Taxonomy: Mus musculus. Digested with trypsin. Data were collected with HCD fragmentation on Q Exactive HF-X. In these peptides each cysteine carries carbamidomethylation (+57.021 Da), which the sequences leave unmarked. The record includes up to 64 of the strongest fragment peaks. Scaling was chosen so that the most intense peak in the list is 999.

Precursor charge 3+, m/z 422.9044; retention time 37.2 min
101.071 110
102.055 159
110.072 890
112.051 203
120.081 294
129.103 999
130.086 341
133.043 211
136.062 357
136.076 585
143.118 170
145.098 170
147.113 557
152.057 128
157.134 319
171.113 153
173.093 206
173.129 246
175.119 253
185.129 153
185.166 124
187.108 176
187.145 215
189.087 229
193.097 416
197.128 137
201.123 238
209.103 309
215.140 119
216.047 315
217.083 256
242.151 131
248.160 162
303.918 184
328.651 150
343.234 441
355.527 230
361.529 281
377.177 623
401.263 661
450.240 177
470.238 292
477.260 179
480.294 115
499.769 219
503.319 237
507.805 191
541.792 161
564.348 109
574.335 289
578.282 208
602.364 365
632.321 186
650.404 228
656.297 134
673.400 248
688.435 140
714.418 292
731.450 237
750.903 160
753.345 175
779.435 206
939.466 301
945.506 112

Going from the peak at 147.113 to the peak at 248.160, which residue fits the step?
Difference 101.047, in line with threonine (T) (residue mass 101.048).

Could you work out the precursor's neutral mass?
By the relation M = (m/z − 1.00728) × 3, M is 1265.691 Da.

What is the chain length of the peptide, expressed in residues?
It contains 11 residues.

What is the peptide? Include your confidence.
{"LAHALFHTQTK": "very high"}

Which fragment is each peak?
{"147.113": "y1+", "248.160": "y2+", "541.792": "y9++", "361.529": "y9+++", "185.129": "b2+", "129.103": "y1-H2O+", "130.086": "y1-NH3+", "157.134": "a2+", "101.071": "imm. Q", "110.072": "imm. H", "120.081": "imm. F"}